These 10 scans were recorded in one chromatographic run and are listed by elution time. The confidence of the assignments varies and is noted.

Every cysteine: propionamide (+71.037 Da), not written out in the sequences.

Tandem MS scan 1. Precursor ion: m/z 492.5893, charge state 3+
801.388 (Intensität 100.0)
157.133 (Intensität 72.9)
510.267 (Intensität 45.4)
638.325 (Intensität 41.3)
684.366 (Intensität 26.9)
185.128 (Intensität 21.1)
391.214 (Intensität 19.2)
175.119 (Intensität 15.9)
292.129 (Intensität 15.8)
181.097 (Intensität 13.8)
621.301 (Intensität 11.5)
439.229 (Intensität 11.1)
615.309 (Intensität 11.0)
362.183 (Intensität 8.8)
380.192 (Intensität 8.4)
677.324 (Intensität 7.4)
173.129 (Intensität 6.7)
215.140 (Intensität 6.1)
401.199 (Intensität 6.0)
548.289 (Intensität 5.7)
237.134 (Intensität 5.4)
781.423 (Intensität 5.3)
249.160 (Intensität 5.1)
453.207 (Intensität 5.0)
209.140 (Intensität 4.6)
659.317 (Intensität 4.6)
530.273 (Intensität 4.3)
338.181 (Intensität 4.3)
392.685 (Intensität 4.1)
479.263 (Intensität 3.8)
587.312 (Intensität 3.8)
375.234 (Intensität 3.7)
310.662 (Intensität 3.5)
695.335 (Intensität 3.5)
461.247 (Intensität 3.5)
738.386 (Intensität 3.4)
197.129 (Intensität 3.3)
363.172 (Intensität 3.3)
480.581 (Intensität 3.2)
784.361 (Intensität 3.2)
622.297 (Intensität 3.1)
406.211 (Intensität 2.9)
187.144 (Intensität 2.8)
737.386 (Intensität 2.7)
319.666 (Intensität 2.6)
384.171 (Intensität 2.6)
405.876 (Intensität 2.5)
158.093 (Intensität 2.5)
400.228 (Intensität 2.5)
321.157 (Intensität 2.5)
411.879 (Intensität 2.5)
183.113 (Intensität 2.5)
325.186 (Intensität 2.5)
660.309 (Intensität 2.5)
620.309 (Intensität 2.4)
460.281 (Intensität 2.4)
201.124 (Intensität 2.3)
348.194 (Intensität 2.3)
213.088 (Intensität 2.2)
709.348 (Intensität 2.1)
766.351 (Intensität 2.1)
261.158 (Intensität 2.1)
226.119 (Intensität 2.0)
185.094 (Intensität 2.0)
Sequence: EIHVSEPPT[Dehydrated]ETVR [fair, 75%]; EIHVSEPPTE[Dehydrated]TVR [speculative, 5%]
Peak identities for the first candidate: 158.09 (y1-NH3) | 175.12 (y1) | 215.14 (a2) | 362.18 (b3-H2O) | 375.23 (y3) | 380.19 (b3) | 391.21 (y7++) | 411.88 (y11+++) | 453.21 (internal-HVSE) | 461.25 (b4-H2O) | 479.26 (b4) | 587.31 (y5) | 677.32 (b6-H2O) | 684.37 (y6) | 695.34 (b6) | 781.42 (y7)

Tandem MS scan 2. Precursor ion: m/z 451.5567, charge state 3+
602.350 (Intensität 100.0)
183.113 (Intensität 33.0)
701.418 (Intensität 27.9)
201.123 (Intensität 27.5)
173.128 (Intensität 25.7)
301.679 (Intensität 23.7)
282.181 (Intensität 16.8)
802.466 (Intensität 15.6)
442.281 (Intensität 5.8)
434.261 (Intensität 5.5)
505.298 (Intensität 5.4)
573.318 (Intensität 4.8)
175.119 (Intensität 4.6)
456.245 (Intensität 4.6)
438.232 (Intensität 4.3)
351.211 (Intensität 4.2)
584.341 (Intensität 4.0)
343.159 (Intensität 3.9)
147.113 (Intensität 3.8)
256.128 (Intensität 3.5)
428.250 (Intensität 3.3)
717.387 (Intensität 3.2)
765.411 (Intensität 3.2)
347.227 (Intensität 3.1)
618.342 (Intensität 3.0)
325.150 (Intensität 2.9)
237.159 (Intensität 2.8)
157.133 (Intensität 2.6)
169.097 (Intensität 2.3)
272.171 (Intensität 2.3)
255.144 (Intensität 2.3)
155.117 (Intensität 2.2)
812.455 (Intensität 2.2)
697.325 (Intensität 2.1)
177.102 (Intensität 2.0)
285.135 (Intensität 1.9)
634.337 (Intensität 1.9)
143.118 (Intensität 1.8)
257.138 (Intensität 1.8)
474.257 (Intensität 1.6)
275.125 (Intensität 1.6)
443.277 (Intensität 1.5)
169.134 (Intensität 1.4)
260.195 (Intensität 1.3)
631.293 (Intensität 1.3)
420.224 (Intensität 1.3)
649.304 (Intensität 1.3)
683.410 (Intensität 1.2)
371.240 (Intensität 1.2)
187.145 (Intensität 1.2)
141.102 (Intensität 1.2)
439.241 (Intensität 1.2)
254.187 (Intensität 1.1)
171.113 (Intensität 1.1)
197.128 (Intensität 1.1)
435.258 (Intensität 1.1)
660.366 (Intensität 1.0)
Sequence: HHSLSSMMAVPR [good, 90%]
Chemical formula: C56H93N19O16S2
Precursor mass error: -0.5 ppm
Order taken from the database: S3-S6
Peak identities: 175.12 (y1) | 255.14 (y2-NH3) | 272.17 (y2) | 275.13 (b2) | 371.24 (y3) | 442.28 (y4) | 573.32 (y5) | 631.29 (b6-H2O) | 649.30 (b6)

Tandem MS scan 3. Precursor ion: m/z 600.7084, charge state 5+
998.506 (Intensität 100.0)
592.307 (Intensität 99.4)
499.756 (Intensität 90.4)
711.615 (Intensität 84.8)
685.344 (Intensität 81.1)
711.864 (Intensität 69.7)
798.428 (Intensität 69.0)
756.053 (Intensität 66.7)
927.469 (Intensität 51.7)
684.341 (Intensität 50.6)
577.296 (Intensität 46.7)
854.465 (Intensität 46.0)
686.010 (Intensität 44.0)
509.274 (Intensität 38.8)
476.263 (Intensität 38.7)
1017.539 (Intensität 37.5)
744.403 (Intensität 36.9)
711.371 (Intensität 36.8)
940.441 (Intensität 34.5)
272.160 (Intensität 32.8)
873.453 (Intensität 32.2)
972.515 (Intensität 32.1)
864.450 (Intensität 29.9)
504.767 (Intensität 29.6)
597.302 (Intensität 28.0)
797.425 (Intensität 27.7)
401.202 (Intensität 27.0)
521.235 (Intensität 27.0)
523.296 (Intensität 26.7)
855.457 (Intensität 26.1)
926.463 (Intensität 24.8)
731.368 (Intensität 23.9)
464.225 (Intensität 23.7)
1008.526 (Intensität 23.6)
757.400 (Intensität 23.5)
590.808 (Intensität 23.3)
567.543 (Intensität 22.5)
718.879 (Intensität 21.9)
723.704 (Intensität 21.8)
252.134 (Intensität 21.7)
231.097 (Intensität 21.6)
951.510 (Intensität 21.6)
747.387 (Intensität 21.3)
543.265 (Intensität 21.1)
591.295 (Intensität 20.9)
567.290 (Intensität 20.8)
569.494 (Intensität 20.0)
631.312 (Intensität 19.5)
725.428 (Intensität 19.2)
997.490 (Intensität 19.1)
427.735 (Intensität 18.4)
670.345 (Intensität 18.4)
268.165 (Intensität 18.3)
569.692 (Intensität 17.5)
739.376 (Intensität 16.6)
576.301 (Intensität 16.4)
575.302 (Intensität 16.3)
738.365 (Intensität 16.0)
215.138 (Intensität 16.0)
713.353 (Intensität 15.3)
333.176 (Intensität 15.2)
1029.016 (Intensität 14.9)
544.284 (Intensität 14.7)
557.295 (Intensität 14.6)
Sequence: GPPPDGPLPLGPCPHGPPPHGPPPHGPPPR with an M+3 precursor [firm, 99%]
Chemical formula: C138H202N40O34S
Order taken from the database: G1-P3, P4-G6, P7-L8, G11-C13, P24-H25, G26-R30
Peak identities: 252.13 (b3) | 268.17 (internal-GPL) | 427.74 (y8++) | 476.26 (y9++) | 504.77 (y10++) | 521.24 (b6) | 523.30 (y5) | 544.28 (y16+++) | 577.30 (internal-PPDGPL) | 670.35 (y13++) | 686.01 (y20+++) | 713.35 (b8-H2O) | 718.88 (y14++) | 723.70 (y21+++) | 731.37 (b8) | 747.39 (y15++) | 756.05 (y22+++) | 757.40 (y7) | 854.47 (y8) | 864.45 (y17++) | 926.46 (b19++) | 951.51 (y9) | 1008.53 (y10)

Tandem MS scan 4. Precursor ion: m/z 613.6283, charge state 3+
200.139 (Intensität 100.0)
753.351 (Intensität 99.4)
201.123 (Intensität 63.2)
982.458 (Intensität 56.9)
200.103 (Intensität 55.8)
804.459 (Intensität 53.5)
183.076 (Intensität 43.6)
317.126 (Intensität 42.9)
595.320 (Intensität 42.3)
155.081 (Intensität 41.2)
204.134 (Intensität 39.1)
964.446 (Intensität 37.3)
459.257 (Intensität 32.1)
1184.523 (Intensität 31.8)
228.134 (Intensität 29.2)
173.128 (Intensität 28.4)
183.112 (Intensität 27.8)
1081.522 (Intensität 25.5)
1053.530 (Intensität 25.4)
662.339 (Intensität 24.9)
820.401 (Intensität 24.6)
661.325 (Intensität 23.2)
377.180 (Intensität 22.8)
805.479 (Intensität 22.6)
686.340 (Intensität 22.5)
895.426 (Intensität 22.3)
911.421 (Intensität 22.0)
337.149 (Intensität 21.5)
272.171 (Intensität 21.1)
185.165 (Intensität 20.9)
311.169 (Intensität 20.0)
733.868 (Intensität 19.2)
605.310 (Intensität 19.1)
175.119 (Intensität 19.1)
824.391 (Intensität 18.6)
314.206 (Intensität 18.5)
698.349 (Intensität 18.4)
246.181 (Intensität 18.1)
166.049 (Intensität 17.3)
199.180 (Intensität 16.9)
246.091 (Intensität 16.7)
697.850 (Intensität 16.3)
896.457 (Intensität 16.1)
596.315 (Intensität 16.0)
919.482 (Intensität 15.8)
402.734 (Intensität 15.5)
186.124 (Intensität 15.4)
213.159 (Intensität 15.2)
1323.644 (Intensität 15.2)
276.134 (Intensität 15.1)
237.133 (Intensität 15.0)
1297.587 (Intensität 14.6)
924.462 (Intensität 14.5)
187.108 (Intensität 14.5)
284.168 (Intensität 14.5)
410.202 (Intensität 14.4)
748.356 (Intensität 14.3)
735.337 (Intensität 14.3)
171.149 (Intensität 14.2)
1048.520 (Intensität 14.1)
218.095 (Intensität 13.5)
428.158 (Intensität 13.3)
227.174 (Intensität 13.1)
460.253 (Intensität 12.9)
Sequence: AQCAAFQEDPDKFLGK [good, 90%]
Chemical formula: C81H123N21O26S
Precursor mass error: -2.1 ppm
Order taken from the database: A1-Q2, C3-A4, F6-Q7, P10-L14, G15-K16
Peak identities: 183.08 (b2-NH3) | 186.12 (y2-H2O) | 187.11 (y2-NH3) | 200.10 (b2) | 204.13 (y2) | 317.13 (internal-CAA) | 402.73 (y7++) | 428.16 (b4-NH3) | 460.25 (y8++) | 662.34 (y11++) | 697.85 (y12++) | 698.35 (y12++ 13C) | 804.46 (y7) | 820.40 (y14++) | 919.48 (y8) | 1048.52 (y9) | 1323.64 (y11)

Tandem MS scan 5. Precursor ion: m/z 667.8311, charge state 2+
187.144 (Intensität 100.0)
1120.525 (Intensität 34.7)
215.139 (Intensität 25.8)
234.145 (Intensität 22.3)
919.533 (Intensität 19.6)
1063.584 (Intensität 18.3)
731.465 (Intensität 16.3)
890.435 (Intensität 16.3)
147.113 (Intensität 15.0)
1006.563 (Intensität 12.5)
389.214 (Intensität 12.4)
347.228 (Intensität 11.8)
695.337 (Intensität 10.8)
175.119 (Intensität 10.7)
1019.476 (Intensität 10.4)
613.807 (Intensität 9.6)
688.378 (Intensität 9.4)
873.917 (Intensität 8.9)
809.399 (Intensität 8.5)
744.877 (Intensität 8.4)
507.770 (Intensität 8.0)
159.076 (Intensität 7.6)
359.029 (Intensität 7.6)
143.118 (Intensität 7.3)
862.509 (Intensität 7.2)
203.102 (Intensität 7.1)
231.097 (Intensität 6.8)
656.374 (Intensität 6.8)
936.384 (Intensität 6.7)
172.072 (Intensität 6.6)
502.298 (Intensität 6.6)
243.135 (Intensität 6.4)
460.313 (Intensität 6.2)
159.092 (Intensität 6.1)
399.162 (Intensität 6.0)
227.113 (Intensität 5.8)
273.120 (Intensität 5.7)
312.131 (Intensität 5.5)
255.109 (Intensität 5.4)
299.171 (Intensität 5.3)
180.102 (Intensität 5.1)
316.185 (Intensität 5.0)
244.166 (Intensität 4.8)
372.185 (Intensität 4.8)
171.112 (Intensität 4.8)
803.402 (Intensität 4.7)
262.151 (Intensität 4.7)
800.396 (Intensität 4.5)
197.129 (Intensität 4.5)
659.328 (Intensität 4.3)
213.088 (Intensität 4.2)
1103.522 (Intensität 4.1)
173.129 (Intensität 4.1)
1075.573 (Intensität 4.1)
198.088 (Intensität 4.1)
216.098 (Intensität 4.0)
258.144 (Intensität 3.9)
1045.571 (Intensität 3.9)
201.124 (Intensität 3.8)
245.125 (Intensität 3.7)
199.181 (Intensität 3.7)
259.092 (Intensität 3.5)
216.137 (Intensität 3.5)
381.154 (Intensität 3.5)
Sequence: TITESDWLNQK [firm, 99%]
Chemical formula: C58H91N15O21
Precursor mass error: -2.8 ppm
Order taken from the database: T1-I2, N9-Q10
Peak identities: 147.11 (y1) | 159.09 (immonium W) | 187.14 (a2) | 197.13 (b2-H2O) | 203.10 (internal-TE-CO) | 213.09 (internal-TE-H2O) | 215.14 (b2) | 231.10 (internal-TE) | 258.14 (y2-NH3) | 316.19 (b3) | 372.19 (y3-NH3) | 389.21 (y3) | 502.30 (y4) | 688.38 (y5) | 803.40 (y6) | 890.44 (y7) | 1019.48 (y8) | 1120.53 (y9)

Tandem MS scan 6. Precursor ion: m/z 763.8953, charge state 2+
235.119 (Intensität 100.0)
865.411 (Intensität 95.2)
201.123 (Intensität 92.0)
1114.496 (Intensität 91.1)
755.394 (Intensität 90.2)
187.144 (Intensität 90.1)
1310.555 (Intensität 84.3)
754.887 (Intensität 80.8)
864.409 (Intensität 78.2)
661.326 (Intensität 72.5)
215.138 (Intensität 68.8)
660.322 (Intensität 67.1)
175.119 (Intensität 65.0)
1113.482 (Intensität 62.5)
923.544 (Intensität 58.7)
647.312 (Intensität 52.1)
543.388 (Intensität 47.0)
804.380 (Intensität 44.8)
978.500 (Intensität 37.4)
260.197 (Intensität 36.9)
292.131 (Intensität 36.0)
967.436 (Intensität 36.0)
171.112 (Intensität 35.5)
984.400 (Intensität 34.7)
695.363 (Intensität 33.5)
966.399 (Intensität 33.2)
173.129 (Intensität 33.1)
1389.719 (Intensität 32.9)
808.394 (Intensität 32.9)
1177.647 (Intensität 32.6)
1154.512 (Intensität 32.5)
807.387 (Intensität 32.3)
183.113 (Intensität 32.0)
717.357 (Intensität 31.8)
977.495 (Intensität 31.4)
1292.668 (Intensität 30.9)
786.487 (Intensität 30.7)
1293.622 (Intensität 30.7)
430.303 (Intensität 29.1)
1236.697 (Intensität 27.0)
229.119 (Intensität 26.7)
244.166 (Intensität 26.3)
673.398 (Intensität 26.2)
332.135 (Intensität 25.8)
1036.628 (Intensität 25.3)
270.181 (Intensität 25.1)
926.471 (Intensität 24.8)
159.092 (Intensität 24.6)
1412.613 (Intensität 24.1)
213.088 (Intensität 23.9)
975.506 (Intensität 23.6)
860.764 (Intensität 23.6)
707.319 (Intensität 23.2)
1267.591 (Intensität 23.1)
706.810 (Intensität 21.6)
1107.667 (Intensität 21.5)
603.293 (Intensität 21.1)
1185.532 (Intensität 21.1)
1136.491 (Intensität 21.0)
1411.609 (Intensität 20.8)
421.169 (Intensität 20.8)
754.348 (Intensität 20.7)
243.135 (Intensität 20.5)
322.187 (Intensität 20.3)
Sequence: HPDYQEVDIGLIK [firm, 99%]
Chemical formula: C69H107N17O22
Precursor mass error: -1.1 ppm
Order taken from the database: Y4-D8, I12-K13
Peak identities: 235.12 (b2) | 260.20 (y2) | 332.14 (b3-H2O) | 421.17 (internal-YQE) | 430.30 (y4) | 543.39 (y5) | 695.36 (y12++) | 754.89 (parent-H2O++) | 755.39 (parent-NH3++) | 966.40 (b8-H2O) | 984.40 (b8) | 1136.49 (b10-H2O) | 1154.51 (b10) | 1177.65 (y10) | 1267.59 (b11) | 1292.67 (y11) | 1389.72 (y12)

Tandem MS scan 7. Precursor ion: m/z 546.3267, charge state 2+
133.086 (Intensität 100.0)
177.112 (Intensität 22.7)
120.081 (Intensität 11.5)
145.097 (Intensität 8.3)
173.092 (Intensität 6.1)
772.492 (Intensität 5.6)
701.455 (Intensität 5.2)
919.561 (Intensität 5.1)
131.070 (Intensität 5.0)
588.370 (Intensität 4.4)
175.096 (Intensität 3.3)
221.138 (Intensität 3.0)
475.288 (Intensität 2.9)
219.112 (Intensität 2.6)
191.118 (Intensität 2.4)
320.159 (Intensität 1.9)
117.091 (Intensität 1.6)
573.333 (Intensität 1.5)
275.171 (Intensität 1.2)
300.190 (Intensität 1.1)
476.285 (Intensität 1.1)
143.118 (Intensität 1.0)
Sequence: TAFALLSLGAK [firm, 99%]
Chemical formula: C51H86N12O14
Precursor mass error: +0.2 ppm
Order taken from the database: T1-A2, S7-L8, G9-K11
Peak identities: 120.08 (immonium F) | 145.10 (a2) | 173.09 (b2) | 275.17 (y3) | 320.16 (b3) | 475.29 (y5) | 588.37 (y6) | 701.46 (y7) | 772.49 (y8) | 919.56 (y9)

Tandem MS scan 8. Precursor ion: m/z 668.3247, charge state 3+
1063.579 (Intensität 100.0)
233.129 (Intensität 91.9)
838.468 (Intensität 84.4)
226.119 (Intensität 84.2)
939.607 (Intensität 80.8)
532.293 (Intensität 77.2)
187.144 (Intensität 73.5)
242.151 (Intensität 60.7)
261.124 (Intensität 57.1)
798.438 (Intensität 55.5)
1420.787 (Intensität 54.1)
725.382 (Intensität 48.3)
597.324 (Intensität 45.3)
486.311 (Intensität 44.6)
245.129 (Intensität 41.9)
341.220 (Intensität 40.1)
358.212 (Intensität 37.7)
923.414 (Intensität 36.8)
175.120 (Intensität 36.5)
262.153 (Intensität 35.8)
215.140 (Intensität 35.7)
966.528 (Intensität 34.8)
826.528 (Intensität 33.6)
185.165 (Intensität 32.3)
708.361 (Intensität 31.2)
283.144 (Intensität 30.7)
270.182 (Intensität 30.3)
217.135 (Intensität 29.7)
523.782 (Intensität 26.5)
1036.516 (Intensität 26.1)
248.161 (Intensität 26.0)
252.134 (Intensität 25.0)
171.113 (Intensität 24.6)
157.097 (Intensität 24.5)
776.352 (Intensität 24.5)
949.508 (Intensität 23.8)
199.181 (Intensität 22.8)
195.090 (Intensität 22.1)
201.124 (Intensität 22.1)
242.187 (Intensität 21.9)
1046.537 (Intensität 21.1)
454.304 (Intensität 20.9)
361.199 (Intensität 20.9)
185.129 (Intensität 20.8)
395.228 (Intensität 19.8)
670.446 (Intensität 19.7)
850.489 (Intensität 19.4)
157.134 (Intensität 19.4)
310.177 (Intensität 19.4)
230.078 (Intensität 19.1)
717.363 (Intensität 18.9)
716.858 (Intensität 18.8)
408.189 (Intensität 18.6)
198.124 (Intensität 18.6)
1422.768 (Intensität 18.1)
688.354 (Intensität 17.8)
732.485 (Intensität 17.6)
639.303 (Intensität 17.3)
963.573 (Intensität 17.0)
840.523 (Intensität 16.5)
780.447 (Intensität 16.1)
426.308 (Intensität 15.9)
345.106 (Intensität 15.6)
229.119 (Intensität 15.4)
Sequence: PYFYGPELLFHAEEYK [good, 95%]
Chemical formula: C99H131N19O26
Precursor mass error: +0.5 ppm
Order taken from the database: P1-Y2, P6-L8, A12-E14, Y15-K16
Peak identities: 233.13 (a2) | 261.12 (b2) | 310.18 (y2) | 408.19 (b3) | 639.30 (y5) | 688.35 (y11++) | 716.86 (y12++) | 717.36 (y12++ 13C) | 776.35 (y6) | 923.41 (y7) | 1036.52 (y8)

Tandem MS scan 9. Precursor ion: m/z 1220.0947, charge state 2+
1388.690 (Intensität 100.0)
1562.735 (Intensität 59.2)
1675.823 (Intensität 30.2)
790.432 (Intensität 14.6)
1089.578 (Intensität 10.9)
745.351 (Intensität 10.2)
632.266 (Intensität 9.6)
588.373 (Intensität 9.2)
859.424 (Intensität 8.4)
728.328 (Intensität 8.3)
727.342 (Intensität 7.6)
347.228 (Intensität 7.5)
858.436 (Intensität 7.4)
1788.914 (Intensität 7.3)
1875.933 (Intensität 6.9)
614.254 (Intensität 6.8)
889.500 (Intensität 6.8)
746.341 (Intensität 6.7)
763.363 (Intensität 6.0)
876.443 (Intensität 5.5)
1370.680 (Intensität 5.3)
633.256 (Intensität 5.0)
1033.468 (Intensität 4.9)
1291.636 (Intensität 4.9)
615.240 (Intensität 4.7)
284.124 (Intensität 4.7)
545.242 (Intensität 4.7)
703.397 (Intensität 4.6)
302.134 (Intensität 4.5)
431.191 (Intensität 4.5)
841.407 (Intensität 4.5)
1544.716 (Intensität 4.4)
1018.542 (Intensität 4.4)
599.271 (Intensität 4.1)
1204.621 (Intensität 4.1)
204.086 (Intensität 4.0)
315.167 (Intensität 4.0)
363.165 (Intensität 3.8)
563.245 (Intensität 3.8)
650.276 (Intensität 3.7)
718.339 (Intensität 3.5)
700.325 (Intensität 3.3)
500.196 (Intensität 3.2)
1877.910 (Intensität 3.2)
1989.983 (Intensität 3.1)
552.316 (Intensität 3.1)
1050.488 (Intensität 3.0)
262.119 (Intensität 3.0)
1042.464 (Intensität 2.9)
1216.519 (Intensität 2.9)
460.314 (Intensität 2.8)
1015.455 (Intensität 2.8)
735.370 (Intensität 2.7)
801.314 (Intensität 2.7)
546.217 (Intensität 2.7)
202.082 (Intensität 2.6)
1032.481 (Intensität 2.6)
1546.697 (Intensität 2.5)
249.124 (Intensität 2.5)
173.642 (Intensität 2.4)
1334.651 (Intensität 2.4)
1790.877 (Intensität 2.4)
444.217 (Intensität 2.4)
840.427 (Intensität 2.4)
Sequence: EATFNSLLCPSDAEVSDQLSLK with an M+1 precursor [firm, 99%]
Chemical formula: C104H168N26O39S
Order taken from the database: E1-T3, S11-D12, S20-K22
Peak identities: 202.08 (internal-NS) | 249.12 (internal-TF) | 262.12 (internal-FN) | 284.12 (b3-H2O) | 302.13 (b3) | 315.17 (internal-NSL) | 347.23 (y3) | 363.17 (internal-TFN) | 431.19 (b4-H2O) | 460.31 (y4) | 500.20 (internal-PSDAE) | 545.24 (b5-H2O) | 546.22 (b5-NH3) | 563.25 (b5) | 588.37 (y5) | 599.27 (internal-PSDAEV) | 632.27 (b6-H2O) | 633.26 (b6-NH3) | 650.28 (b6) | 703.40 (y6) | 735.37 (a7) | 745.35 (b7-H2O) | 746.34 (b7-NH3) | 763.36 (b7) | 790.43 (y7) | 858.44 (b8-H2O) | 859.42 (b8-NH3) | 876.44 (b8) | 889.50 (y8) | 1018.54 (y9) | 1032.48 (b9-H2O) | 1033.47 (b9-NH3) | 1050.49 (b9) | 1089.58 (y10) | 1291.64 (y12) | 1370.68 (y13-H2O) | 1388.69 (y13) | 1544.72 (y14-H2O) | 1562.74 (y14) | 1675.82 (y15) | 1788.91 (y16) | 1875.93 (y17) | 1989.98 (y18)

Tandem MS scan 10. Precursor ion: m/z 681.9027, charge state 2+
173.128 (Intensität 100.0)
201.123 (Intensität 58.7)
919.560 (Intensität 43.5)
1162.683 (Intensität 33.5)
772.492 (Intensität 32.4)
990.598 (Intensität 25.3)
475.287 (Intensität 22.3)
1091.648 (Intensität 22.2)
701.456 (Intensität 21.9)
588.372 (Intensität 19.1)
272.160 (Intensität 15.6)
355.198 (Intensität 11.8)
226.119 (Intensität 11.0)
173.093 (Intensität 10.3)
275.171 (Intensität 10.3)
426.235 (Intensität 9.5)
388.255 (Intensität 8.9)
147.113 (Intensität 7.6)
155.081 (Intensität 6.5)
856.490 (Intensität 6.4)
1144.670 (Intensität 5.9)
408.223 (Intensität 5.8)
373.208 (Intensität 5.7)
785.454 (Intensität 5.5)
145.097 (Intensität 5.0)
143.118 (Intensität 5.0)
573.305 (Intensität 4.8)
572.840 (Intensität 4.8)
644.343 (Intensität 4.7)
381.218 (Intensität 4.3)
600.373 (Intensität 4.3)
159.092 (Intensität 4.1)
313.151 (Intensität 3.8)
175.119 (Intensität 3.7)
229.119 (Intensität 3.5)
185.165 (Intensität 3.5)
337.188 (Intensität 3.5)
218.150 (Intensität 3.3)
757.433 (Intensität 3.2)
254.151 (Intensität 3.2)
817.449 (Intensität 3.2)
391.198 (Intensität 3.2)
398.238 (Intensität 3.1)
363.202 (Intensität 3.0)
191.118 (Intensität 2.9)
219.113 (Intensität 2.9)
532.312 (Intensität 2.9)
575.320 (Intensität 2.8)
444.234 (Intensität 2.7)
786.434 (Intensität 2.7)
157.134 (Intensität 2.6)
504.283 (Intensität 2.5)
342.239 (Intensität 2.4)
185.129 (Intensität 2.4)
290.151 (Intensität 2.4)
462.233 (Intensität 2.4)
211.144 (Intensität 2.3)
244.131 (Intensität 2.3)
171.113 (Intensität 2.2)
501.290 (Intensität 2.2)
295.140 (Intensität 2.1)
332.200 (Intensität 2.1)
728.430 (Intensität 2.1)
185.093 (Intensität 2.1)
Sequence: SIATAFALLSLGAK [firm, 99%]
Chemical formula: C63H107N15O18
Precursor mass error: -0.7 ppm
Order taken from the database: S1-I2
Peak identities: 143.12 (internal-LG-CO) | 145.10 (internal-AT-CO) | 147.11 (y1) | 155.08 (internal-AT-H2O) | 157.13 (internal-IA-CO) | 171.11 (internal-LG) | 173.09 (internal-AT) | 173.13 (a2) | 185.13 (internal-IA) | 191.12 (internal-AF-CO) | 201.12 (b2) | 218.15 (y2) | 219.11 (internal-AF) | 226.12 (internal-ATA-H2O) | 244.13 (internal-ATA) | 254.15 (b3-H2O) | 272.16 (b3) | 275.17 (y3) | 290.15 (internal-AFA) | 332.20 (internal-FAL) | 355.20 (b4-H2O) | 373.21 (b4) | 388.26 (y4) | 391.20 (internal-ATAF) | 426.24 (b5-H2O) | 475.29 (y5) | 572.84 (y12-H2O++) | 573.31 (b6-H2O) | 588.37 (y6) | 644.34 (b7-H2O) | 701.46 (y7) | 772.49 (y8) | 919.56 (y9) | 990.60 (y10) | 1091.65 (y11) | 1144.67 (y12-H2O) | 1162.68 (y12)

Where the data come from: Digestion of the proteins employed trypsin. These are HCD spectra acquired on Orbitrap Exploris 240.